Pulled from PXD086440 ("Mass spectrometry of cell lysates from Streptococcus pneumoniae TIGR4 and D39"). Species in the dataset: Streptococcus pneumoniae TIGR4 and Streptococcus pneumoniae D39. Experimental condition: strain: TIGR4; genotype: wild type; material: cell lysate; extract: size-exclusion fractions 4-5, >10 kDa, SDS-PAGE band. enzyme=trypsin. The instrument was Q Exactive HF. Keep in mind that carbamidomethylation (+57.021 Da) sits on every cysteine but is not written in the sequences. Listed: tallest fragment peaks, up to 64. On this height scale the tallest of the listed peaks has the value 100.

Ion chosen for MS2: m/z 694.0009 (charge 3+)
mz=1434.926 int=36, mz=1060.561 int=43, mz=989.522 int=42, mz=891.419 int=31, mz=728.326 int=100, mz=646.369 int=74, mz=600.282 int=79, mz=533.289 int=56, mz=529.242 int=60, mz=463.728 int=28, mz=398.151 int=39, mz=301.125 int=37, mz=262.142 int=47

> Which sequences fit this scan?
1. HYDLAQYEADDIIGTLDK | 99%

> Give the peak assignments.
262.142	y2+
533.289	y5+
646.369	y6+
989.522	y9+
1060.561	y10+
301.125	b2+
529.242	b4+
600.282	b5+
728.326	b6+
398.151	b3-H2O+

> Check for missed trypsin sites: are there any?
There are none.

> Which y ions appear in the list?
y2, y5, y6, y9 and y10.

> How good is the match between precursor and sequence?
Compared with the calculated m/z (694.0005), the error amounts to +0.6 ppm.

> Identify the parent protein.
DNA polymerase I (polA, P59199, Streptococcus pneumoniae), residues 107 to 124.